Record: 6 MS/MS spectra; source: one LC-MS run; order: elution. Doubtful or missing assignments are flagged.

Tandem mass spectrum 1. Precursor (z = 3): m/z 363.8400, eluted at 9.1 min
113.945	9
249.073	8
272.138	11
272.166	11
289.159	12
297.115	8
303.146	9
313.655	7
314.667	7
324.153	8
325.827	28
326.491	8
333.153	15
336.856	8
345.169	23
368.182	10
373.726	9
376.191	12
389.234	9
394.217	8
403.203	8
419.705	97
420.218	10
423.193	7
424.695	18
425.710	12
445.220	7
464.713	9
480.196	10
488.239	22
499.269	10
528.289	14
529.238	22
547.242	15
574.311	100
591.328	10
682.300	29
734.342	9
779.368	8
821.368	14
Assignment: [Carbamidomethyl]-GHSC[Carbamidomethyl]YRPR
How sure: highly likely
What each peak is: y(7)+++ at 325.827; y(5)++ at 376.191; y(6)++ at 419.705; y(7)++ at 488.239; y(4)-NH3 at 574.311; y(4) at 591.328; y(5)-NH3 at 734.342; y(6)-NH3 at 821.368

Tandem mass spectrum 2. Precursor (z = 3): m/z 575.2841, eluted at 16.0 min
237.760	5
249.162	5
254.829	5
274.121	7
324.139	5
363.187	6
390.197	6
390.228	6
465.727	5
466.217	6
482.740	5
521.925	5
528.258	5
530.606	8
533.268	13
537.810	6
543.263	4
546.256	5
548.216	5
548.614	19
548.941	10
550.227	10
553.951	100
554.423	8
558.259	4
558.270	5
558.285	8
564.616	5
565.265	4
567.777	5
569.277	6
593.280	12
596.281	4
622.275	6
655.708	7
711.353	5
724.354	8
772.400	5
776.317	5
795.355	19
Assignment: [Carbamidomethyl]-RM[Oxidation]FGGPGTASRPSSSR
How sure: less likely
What each peak is: b(4)-H2O++ at 274.121; b(9)-NH3++ at 466.217; y(5) at 533.268; y(11)-NH3++ at 543.263; precursor-CH4SO+++ at 553.951; b(4) at 565.265; precursor-H2O+++ at 569.277; b(11)++ at 596.281; b(5) at 622.275

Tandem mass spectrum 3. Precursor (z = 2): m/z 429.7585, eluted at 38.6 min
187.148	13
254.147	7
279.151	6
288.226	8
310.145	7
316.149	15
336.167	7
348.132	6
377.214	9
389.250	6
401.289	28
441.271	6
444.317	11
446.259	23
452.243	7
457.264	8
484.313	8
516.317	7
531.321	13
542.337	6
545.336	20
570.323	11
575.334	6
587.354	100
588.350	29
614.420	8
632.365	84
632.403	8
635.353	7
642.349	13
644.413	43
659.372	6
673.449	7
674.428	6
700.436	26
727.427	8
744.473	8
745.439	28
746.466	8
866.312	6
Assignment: [Carbamidomethyl]-TIADIIR
How sure: highly likely
What each peak is: b(2)-H2O at 254.147; y(3) at 401.289; y(4) at 516.317; y(5)-NH3 at 570.323; y(5) at 587.354; y(6) at 700.436

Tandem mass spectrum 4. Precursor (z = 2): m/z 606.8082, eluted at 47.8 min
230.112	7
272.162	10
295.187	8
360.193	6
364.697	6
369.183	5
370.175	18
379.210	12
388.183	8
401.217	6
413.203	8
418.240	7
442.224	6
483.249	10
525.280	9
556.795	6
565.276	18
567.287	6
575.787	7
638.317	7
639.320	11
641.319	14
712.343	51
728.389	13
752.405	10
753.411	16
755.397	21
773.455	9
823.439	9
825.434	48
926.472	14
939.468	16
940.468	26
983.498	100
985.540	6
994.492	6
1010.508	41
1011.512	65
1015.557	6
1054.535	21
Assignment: [Carbamidomethyl]-TAGTLFGEGFR
How sure: highly likely
What each peak is: b(2) at 230.112; int(GTL) at 272.162; b(4)-H2O at 370.175; y(3) at 379.210; b(4) at 388.183; y(5) at 565.276; y(6) at 712.343; y(7) at 825.434; y(8) at 926.472; y(9) at 983.498; y(10) at 1054.535

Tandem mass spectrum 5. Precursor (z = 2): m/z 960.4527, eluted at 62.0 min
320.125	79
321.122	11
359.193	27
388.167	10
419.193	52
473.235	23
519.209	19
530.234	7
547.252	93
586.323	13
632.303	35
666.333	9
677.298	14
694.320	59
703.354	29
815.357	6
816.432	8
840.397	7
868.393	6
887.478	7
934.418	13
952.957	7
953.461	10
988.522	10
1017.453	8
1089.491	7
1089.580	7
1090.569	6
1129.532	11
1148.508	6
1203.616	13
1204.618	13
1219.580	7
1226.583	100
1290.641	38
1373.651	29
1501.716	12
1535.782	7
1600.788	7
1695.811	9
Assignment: [Carbamidomethyl]-FDVQFPENNWINPDK
How sure: more likely than not
What each peak is: b(2) at 320.125; y(3) at 359.193; b(3) at 419.193; y(4) at 473.235; b(4)-NH3 at 530.234; b(4) at 547.252; y(5) at 586.323; b(5)-NH3 at 677.298; b(5) at 694.320; y(9) at 1129.532; b(9) at 1148.508; y(10) at 1226.583; y(11) at 1373.651; y(12) at 1501.716; y(13) at 1600.788

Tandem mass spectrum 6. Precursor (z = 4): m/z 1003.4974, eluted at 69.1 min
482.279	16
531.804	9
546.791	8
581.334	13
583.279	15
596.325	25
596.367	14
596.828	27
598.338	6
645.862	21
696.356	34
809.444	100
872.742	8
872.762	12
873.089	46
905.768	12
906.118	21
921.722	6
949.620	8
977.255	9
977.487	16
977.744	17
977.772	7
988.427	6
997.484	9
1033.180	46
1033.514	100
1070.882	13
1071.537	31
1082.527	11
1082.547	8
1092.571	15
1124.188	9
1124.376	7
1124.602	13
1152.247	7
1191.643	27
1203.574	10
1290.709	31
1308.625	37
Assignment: no confident match

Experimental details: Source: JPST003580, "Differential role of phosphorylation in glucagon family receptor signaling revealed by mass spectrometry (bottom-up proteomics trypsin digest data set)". Source organism: Homo sapiens. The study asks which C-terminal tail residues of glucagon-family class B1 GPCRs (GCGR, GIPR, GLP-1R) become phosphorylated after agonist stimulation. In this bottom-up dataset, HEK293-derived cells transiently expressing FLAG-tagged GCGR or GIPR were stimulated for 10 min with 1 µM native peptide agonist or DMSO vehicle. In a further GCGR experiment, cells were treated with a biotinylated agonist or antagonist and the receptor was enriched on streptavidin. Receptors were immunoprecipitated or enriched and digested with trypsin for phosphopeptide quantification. Experimental condition: strain: FreeStyle 293-F; material: cells; treatment: vehicle (DMSO); time: 10 min. The digesting enzyme was trypsin.